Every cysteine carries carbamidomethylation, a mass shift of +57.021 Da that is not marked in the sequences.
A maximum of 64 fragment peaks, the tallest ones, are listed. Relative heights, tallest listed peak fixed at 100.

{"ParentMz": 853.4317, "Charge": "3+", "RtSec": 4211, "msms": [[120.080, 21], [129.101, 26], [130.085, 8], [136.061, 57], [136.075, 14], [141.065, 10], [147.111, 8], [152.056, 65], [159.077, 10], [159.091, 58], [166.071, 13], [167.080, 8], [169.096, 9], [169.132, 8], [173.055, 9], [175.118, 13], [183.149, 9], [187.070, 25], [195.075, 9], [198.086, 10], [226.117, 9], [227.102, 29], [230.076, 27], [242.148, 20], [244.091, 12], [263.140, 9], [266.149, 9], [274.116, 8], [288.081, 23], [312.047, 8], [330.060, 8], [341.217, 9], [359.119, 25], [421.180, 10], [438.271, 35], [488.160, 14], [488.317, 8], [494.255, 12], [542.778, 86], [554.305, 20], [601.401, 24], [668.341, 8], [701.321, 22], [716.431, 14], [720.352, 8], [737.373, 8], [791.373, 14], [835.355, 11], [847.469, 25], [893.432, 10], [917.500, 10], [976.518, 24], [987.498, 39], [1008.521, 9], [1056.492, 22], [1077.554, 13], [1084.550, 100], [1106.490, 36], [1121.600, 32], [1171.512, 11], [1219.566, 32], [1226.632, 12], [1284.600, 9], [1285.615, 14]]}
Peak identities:
y1 175.12
internal APP 266.15
y10++ 494.26
y11++ 542.78
b8-H3PO4 701.32
y7 720.35
y8 791.37
y10 987.50
b11-H3PO4 1008.52
y11 1084.55
b11 1106.49
b12-H3PO4 1121.60
b12 1219.57
y13 1226.63
Assignment: GPPPGS[Phospho]PEPPILLAAPPVASACLGGR [0.90]
Modifications: phosphorylation on S6
Molecular formula: C111H181N30O35PS
Monoisotopic mass: 2557.2764 Da
Intensity explained: 33%
Bonds covered: 8 of 25
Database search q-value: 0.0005
Source protein: Microtubule cross-linking factor 1 (Mtcl1, Q3UHU5)
Precursor neutral mass: 2557.273 Da
Stretches of unproven order: G1-I11, P17-V18, S20-G25

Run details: The sample is from Mus musculus. Sample details: extract: phosphopeptides (titanium dioxide enrichment). Proteins were proteolysed with trypsin. Spectra were acquired on Q Exactive.